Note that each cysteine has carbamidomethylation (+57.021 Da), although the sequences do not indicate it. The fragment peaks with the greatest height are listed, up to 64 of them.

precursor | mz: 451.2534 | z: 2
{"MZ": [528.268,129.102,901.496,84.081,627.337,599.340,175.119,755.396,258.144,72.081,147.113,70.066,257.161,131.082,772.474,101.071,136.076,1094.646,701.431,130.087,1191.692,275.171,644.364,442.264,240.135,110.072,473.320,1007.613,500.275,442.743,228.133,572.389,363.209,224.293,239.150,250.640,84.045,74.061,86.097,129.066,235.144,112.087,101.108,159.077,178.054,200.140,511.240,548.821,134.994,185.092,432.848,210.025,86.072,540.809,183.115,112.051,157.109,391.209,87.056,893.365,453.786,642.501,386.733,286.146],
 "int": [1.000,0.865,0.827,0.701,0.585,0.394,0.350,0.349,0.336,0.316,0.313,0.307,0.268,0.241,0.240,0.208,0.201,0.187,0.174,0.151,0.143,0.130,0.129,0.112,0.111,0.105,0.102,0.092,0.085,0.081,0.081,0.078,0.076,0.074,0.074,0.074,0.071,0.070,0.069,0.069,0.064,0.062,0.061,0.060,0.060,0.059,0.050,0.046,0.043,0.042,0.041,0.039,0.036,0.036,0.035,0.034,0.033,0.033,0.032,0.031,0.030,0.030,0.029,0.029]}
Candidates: {"RSFHVQK": "85%", "another sequence or form": "15%"}
Molecular formula: C40H64N14O10 | Calculated monoisotopic mass: 900.4930 Da | Error: -0.8 ppm | Matched intensity: 64% | Bonds covered: 4 of 6 | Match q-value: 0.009
Identified fragments: 147.113: y1, 275.171: y2, 391.209: b3, 528.268: b4, 627.337: b5, 755.396: b6, 129.102: y1-H2O, 130.087: y1-NH3, 257.161: y2-H2O, 258.144: y2-NH3, 511.240: b4-NH3, 500.275: a4, 599.340: a5, 442.743: prec-NH3(2+), 901.496: prec, 72.081: Imm-V, 84.045: Imm-Q-NH3, 84.081: Imm-K-NH3, 101.071: Imm-Q, 101.108: Imm-K, 110.072: Imm-H, 112.087: Imm-R-NH3

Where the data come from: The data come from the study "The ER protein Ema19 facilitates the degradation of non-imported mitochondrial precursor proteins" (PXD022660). The study's record names Chlamydomonas reinhardtii and Saccharomyces cerevisiae. Sample details: material: cell lysate; medium: full medium with 2% glucose; extract: GFP-Trap co-immunoprecipitation, on-bead tryptic digest. The proteins were cleaved with trypsin. Recorded on Q Exactive HF. Peaks come from MaxQuant's processed lists, in which most multiply charged fragments are given as 1+.